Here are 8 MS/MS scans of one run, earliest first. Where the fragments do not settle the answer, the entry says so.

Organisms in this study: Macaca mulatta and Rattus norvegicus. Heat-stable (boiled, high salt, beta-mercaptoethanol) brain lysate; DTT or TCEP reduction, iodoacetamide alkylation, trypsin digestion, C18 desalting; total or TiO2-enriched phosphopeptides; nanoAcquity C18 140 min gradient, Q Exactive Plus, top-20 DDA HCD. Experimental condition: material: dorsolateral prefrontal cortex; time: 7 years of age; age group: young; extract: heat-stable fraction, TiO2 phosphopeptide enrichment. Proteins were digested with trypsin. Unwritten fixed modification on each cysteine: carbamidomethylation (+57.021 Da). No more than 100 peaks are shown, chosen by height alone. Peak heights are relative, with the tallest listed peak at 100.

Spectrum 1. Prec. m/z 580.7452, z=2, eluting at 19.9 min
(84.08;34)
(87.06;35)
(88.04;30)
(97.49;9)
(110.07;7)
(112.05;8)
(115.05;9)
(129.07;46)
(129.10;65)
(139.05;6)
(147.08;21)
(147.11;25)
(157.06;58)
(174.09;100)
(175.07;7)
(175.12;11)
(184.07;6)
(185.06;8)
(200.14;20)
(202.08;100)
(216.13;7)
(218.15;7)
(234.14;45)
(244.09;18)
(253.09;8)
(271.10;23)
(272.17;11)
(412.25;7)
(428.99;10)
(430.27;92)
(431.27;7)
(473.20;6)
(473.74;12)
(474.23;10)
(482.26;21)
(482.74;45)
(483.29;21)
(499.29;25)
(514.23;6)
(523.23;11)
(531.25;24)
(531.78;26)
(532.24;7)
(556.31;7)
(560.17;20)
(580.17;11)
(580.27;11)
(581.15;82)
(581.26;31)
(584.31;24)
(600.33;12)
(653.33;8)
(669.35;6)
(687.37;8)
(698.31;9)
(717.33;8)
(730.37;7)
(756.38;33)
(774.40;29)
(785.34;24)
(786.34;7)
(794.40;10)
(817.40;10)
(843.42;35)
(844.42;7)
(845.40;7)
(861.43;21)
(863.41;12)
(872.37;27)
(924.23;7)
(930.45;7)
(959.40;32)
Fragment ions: 147.11 y1; 234.14 y2; 430.27 y4; 698.31 y6; 785.34 y7; 872.37 y8; 959.40 y9; 202.08 b2; 129.10 y1-H2O; 216.13 y2-H2O; 412.25 y4-H2O; 499.29 y5-H3PO4; 600.33 y6-H3PO4; 687.37 y7-H3PO4; 774.40 y8-H3PO4; 861.43 y9-H3PO4; 184.07 b2-H2O; 185.06 b2-NH3; 271.10 b3-H2O; 87.06 a1; 174.09 a2; 147.08 int SS-CO; 157.06 int SS-H2O; 175.07 int SS; 84.08 Imm-K-NH3; 431.27 y4 isotope; 786.34 y7 isotope
Hits:
  NSSSSTS[+79.9663]PVSK, probable, 95%
Mods: phosphorylation on S7 | Molecular formula: C42H74N13O23P | Monoisotopic mass: 1159.4758 Da | Error: +0.0 ppm

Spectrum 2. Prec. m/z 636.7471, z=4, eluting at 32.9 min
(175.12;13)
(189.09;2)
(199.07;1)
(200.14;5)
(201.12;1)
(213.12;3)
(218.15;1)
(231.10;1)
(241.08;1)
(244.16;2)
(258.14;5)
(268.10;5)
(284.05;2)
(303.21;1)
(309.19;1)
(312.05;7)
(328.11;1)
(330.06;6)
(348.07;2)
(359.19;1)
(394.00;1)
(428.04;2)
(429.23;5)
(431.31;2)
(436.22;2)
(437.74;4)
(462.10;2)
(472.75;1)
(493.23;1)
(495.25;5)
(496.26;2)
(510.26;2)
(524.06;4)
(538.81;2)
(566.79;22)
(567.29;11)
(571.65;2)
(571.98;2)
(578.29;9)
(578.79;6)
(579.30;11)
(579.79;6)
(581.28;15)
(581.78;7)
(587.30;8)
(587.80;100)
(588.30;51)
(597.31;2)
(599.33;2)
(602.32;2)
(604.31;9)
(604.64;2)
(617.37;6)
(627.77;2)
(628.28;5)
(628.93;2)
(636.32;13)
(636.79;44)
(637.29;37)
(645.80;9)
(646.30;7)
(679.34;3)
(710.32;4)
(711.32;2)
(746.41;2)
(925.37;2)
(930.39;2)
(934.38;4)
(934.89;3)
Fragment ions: 175.12 y1; 303.21 y2; 431.31 y3; 617.37 y5; 309.19 y5++; 746.41 y6; 437.74 y7++; 495.25 y8++; 581.28 y10++; 645.80 y11++; 710.32 y12++; 258.14 b3; 359.19 b4; 429.23 y7-NH3++; 581.78 y10++ isotope; 646.30 y11++ isotope
Hits:
  TGVTS[+79.9663]TS[+79.9663]DSEEEGDDQEGEKKR, outside chance, 25%
  TGVTS[+79.9663]TSDS[+79.9663]EEEGDDQEGEKKR, outside chance, 20%
  TGVTSTS[+79.9663]DS[+79.9663]EEEGDDQEGEKKR, outside chance, 15%
  TGVTS[+79.9663]T[+79.9663]SDSEEEGDDQEGEKKR, outside chance, 10%
The doubt is over which residue is modified.

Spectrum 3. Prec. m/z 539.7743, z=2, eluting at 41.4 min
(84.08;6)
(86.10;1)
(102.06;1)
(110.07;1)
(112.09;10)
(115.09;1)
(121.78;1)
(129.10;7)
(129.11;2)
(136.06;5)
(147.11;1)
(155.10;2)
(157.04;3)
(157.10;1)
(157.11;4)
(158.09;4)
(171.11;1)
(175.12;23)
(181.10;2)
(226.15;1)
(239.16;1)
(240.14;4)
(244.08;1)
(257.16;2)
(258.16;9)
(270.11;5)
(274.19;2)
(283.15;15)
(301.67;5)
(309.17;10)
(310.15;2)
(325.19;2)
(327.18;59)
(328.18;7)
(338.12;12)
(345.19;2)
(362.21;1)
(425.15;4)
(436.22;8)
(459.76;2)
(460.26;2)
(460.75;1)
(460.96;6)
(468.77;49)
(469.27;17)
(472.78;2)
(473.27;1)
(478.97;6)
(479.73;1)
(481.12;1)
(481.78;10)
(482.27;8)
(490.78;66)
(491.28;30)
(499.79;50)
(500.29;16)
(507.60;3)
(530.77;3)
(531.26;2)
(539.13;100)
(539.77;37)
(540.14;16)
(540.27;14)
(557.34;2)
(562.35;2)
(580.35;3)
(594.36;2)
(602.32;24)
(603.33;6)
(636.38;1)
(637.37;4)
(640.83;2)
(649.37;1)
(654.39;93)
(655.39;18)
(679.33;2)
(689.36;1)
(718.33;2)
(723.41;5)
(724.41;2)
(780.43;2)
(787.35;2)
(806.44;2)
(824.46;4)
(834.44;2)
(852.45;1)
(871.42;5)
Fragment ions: 175.12 y1; 274.19 y2; 557.34 y5; 654.39 y6; 258.16 b2; 425.15 b3; 718.33 b6; 157.11 y1-H2O; 158.09 y1-NH3; 257.16 y2-NH3; 636.38 y6-H2O; 637.37 y6-NH3; 723.41 y7-H3PO4; 362.21 y7-H3PO4++; 824.46 y8-H3PO4; 240.14 b2-H2O; 327.18 b3-H3PO4; 787.35 b7-H2O; 129.11 a1; 490.78 p-H3PO4++; 530.77 p-H2O++; 531.26 p-NH3++; 539.77 p++; 112.09 Imm-R-NH3; 328.18 b3-H3PO4 isotope; 491.28 p-H3PO4++ isotope; 540.27 p++ isotope; 655.39 y6 isotope; 724.41 y7-H3PO4 isotope
Hits:
  RTS[+79.9663]PPVSVR, secure, 98%
Mods: phosphorylation on S3 | Molecular formula: C42H76N15O16P | Monoisotopic mass: 1077.5332 Da | Error: +0.8 ppm

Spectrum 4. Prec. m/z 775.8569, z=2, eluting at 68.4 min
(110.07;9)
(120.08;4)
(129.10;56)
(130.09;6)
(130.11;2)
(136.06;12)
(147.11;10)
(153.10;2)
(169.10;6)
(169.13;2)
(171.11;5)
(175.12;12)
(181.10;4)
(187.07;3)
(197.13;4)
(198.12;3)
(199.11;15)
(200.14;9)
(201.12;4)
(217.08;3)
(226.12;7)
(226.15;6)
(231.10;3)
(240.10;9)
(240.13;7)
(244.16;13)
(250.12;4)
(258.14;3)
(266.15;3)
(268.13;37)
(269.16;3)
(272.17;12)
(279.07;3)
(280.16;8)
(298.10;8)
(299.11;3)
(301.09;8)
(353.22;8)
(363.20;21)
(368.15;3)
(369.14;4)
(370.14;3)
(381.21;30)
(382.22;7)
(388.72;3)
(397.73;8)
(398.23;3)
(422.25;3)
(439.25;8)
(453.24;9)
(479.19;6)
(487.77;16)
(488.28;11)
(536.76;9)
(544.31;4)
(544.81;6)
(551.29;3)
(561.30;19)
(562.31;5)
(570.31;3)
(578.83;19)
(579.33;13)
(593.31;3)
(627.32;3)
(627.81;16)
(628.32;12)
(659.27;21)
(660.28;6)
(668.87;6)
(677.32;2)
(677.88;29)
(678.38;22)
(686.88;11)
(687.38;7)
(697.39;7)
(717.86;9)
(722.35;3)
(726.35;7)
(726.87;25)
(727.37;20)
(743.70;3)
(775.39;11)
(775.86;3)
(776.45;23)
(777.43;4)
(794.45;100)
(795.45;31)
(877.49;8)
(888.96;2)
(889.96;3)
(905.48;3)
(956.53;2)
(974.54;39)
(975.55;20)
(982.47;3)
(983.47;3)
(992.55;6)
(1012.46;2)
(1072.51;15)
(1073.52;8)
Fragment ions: 147.11 y1; 244.16 y2; 697.39 y6; 794.45 y7; 397.73 y7++; 1072.51 y9; 536.76 y9++; 199.11 b2; 479.19 b4; 129.10 y1-H2O; 130.09 y1-NH3; 226.15 y2-H2O; 388.72 y7-H2O++; 877.49 y8-H3PO4; 439.25 y8-H3PO4++; 974.54 y9-H3PO4; 487.77 y9-H3PO4++; 544.31 y10-H3PO4++; 627.81 y11-H3PO4++; 181.10 b2-H2O; 268.13 b3-H3PO4; 381.21 b4-H3PO4; 659.27 b6-H3PO4; 171.11 a2; 726.87 p-H3PO4++; 169.10 int PA; 266.15 int PPA; 279.07 int PT[+79.9663]; 422.25 int PPAR; 551.29 int PPARE; 130.11 y1-H2O isotope; 382.22 b4-H3PO4 isotope; 398.23 y7++ isotope; 488.28 y9-H3PO4++ isotope; 628.32 y11-H3PO4++ isotope; 727.37 p-H3PO4++ isotope; 795.45 y7 isotope; 975.55 y9-H3PO4 isotope; 1073.52 y9 isotope
Hits:
  TPS[+79.9663]LPT[+79.9663]PPAREPK, probable, 95%
  T[+79.9663]PSLPT[+79.9663]PPAREPK, outside chance, 5%
The doubt is over which residue is modified.
Mods: phosphorylation on S3 and phosphorylation on T6 | Molecular formula: C62H105N17O25P2 | Monoisotopic mass: 1549.6943 Da | Error: +3.2 ppm | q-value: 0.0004

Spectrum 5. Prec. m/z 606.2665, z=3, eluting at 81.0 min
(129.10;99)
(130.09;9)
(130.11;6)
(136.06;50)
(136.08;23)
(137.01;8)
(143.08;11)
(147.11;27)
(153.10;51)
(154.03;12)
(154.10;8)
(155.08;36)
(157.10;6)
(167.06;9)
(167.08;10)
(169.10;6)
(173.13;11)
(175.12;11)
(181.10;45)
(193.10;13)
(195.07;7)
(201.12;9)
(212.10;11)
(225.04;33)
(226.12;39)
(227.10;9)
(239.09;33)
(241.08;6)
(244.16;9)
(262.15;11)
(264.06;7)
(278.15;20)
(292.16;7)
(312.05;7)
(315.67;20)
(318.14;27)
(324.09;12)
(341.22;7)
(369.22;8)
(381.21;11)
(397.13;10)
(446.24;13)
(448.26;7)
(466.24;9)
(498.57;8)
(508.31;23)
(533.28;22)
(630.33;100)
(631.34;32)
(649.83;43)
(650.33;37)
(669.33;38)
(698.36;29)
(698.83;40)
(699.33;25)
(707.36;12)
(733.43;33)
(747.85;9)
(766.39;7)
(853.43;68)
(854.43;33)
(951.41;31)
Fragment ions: 175.12 y1; 533.28 y4; 630.33 y5; 315.67 y5++; 951.41 y8; 698.83 y12++; 498.57 y13+++; 143.08 b2; 324.09 b3; 853.43 y8-H3PO4; 649.83 y12-H3PO4++; 698.36 y13-H3PO4++; 226.12 b3-H3PO4; 318.14 int PGY; 446.24 int PGYK; 136.08 Imm-Y; 631.34 y5 isotope; 650.33 y12-H3PO4++ isotope; 699.33 y12++ isotope; 854.43 y8-H3PO4 isotope
Hits:
  AAT[+79.9663]PPGYKPGS[+79.9663]PPNFR, probable, 90%
Mods: phosphorylation on T3 and phosphorylation on S11 | Molecular formula: C76H115N21O27P2 | Monoisotopic mass: 1815.7747 Da | Error: +1.7 ppm | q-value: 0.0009

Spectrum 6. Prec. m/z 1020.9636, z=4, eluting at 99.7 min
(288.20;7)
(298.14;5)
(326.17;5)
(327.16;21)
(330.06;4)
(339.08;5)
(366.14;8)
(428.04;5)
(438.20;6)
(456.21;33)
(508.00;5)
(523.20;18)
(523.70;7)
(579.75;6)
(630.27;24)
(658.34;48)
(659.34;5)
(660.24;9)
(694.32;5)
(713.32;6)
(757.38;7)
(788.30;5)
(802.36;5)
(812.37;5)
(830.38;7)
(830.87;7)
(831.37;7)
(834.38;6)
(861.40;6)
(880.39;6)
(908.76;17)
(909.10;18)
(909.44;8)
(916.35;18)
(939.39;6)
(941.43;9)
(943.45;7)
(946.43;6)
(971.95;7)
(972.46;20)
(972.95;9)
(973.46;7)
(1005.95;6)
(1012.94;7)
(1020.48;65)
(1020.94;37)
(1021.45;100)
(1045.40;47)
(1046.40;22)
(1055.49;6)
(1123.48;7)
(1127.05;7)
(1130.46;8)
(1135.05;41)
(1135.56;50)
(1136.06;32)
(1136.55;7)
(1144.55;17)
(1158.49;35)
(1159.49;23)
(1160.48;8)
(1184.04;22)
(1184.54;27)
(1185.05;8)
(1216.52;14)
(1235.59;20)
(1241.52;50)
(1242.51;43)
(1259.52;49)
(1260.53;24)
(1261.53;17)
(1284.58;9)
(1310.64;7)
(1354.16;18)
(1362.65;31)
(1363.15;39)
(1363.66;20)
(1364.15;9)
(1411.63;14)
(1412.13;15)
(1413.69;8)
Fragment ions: 658.34 y6; 713.32 y12++; 1184.04 y20++; 1411.63 y25++; 941.43 y25+++; 660.24 b5; 788.30 b6; 916.35 b7; 1045.40 b8; 523.20 b8++; 1158.49 b9; 579.75 b9++; 1259.52 b10; 630.27 b10++; 1135.05 b20++; 972.46 y17-H3PO4++; 1012.94 y17-NH3++; 1362.65 y25-H3PO4++; 1241.52 b10-H2O; 326.17 int PLD; 327.16 int PSAA; 456.21 int PSAAE; 523.70 b8++ isotope; 659.34 y6 isotope; 1046.40 b8 isotope; 1159.49 b9 isotope; 1184.54 y20++ isotope; 1185.05 y20++ 2nd isotope; 1242.51 b10-H2O isotope; 1260.53 b10 isotope; 1261.53 b10 2nd isotope; 1363.15 y25-H3PO4++ isotope; 1412.13 y25++ isotope
Hits:
  MEFHDQQELTPSAAEPLDTKEEESEKQS[+79.9663]KPGEDLK, uncertain, 50%
  MEFHDQQELTPSAAEPLDTKEEES[+79.9663]EKQSKPGEDLK, outside chance, 30%
  MEFHDQQELTPSAAEPLDT[+79.9663]KEEESEKQSKPGEDLK, outside chance, 5%
The doubt is over which residue is modified.

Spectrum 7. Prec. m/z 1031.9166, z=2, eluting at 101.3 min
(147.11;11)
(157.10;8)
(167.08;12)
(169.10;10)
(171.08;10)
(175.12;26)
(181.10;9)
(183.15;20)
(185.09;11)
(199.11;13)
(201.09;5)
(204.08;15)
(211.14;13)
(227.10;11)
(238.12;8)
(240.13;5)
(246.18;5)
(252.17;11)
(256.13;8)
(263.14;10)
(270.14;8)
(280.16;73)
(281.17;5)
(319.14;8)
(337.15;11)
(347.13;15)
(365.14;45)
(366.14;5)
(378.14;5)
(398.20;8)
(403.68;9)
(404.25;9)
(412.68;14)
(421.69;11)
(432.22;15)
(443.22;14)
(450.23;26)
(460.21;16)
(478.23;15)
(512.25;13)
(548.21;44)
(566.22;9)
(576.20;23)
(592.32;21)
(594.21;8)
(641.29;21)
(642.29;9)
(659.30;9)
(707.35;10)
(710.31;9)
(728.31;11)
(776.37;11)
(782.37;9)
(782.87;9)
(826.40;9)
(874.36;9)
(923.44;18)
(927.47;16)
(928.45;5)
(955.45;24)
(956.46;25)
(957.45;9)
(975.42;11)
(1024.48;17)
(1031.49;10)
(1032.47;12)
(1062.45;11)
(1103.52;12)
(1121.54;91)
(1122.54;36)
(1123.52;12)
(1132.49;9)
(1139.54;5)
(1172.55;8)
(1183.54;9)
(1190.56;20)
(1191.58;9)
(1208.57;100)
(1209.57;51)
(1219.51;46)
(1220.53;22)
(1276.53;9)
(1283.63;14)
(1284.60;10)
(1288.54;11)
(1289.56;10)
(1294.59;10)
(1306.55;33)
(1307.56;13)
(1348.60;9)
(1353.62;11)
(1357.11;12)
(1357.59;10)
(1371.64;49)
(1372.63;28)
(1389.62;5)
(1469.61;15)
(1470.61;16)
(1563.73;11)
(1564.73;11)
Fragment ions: 147.11 y1; 246.18 y2; 404.25 y4; 592.32 y6; 707.35 y7; 1219.51 y11; 1306.55 y12; 1469.61 y13; 594.21 b5; 776.37 y8-H3PO4; 923.44 y9-H3PO4; 1024.48 y10-H3PO4; 1121.54 y11-H3PO4; 1208.57 y12-H3PO4; 1288.54 y12-H2O; 1371.64 y13-H3PO4; 576.20 b5-H2O; 659.30 b6-H3PO4; 566.22 a5; 378.14 int S[+79.9663]PL; 1122.54 y11-H3PO4 isotope; 1209.57 y12-H3PO4 isotope; 1289.56 y12-H2O isotope; 1307.56 y12 isotope; 1372.63 y13-H3PO4 isotope; 1470.61 y13 isotope
Hits:
  ESS[+79.9663]PLYSPTFS[+79.9663]DSTSAVK, favoured, 70%
  ES[+79.9663]SPLYSPTFS[+79.9663]DSTSAVK, outside chance, 30%
The doubt is over which residue is modified.

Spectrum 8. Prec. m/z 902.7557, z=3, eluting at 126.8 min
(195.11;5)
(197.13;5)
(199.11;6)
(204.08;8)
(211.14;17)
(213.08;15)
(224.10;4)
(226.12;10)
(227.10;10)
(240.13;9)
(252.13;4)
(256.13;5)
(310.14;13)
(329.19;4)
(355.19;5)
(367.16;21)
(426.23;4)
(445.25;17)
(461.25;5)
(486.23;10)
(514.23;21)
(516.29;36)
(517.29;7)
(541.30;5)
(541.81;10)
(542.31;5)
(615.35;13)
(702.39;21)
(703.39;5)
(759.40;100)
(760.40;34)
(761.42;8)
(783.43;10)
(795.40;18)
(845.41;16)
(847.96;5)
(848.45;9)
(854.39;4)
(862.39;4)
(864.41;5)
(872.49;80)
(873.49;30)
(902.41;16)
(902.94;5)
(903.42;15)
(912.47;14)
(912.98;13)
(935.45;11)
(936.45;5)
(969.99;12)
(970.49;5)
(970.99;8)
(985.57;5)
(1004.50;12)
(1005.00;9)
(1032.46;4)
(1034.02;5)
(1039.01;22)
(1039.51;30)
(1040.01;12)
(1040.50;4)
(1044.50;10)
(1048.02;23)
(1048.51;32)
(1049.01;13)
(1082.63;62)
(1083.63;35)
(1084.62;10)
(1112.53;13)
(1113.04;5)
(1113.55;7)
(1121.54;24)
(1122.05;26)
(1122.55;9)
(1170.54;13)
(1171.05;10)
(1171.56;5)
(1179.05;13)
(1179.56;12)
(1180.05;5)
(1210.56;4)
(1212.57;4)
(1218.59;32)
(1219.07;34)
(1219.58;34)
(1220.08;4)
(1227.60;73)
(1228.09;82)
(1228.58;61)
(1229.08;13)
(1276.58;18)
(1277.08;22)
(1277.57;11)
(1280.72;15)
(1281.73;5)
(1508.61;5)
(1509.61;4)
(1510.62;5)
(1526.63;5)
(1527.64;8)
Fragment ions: 445.25 y5; 516.29 y6; 615.35 y7; 702.39 y8; 759.40 y9; 872.49 y10; 985.57 y11; 1082.63 y12; 541.81 y12++; 1280.72 y14; 783.43 y16++; 847.96 y17++; 912.47 y18++; 969.99 y19++; 1170.54 y22++; 1276.58 y24++; 252.13 b3; 367.16 b4; 514.23 b5; 1004.50 y20-H3PO4++; 1044.50 y20-H2O++; 1048.02 y21-H3PO4++; 1121.54 y22-H3PO4++; 1179.05 y23-H3PO4++; 1227.60 y24-H3PO4++; 1526.63 b14-H3PO4; 486.23 a5; 195.11 int PP; 199.11 int PT; 211.14 int PI; 213.08 int PD; 227.10 int EP; 310.14 int PPD; 517.29 y6 isotope; 703.39 y8 isotope; 760.40 y9 isotope; 848.45 y17++ isotope; 873.49 y10 isotope; 912.98 y18++ isotope; 970.49 y19++ isotope; 970.99 y19++ 2nd isotope; 1005.00 y20-H3PO4++ isotope; 1048.51 y21-H3PO4++ isotope; 1049.01 y21-H3PO4++ 2nd isotope; 1083.63 y12 isotope; 1084.62 y12 2nd isotope; 1122.05 y22-H3PO4++ isotope; 1122.55 y22-H3PO4++ 2nd isotope; 1171.05 y22++ isotope; 1179.56 y23-H3PO4++ isotope; 1180.05 y23-H3PO4++ 2nd isotope; 1277.08 y24++ isotope; 1277.57 y24++ 2nd isotope; 1281.73 y14 isotope; 1527.64 b14-H3PO4 isotope
Hits:
  GPPDFSS[+79.9663]DEEREPTPILGSVAAAAGR, probable, 95%
Mods: phosphorylation on S7 | Molecular formula: C112H177N32O44P | Monoisotopic mass: 2705.2334 Da | Error: +4.4 ppm